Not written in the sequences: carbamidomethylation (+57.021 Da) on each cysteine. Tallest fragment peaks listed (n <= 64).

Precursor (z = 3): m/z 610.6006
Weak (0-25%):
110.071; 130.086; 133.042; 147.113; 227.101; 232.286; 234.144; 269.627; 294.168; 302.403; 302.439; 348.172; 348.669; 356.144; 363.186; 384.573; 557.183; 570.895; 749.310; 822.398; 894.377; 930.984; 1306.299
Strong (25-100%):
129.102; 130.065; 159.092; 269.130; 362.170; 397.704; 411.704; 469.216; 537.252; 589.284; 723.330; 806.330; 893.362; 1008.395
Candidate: HRQDWVDSGCPEESK [confident, 99%]
Modifications: only the fixed ones
Mass error: +0.1 ppm
Explained intensity: 79%
Cleavages seen: 11 of 14
Source protein: Plexin domain-containing protein 2 (PLXDC2, Q6UX71)
Protein positions: 362-376
Species: Homo sapiens
Assignments:
110.071	imm. H
129.102	y1-H2O
130.086	y1-NH3
133.042	imm. C(cam)
147.113	y1
159.092	imm. W
227.101	int(PE)
234.144	y2
269.130	b4²⁺
294.168	b2
356.144	int(PEE)
362.170	b5²⁺
363.186	y3
411.704	b6²⁺
469.216	b7²⁺
537.252	b4
589.284	y5
723.330	b5
749.310	y6
806.330	y7
822.398	b6
893.362	y8
1008.395	y9

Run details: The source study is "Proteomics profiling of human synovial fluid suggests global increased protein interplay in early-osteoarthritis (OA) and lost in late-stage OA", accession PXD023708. The sample comes from Homo sapiens. Sample details: material: synovial fluid; clinical group: knee osteoarthritis. Protein digestion was performed with trypsin. MS instrument: Q Exactive HF-X | fragmentation: HCD.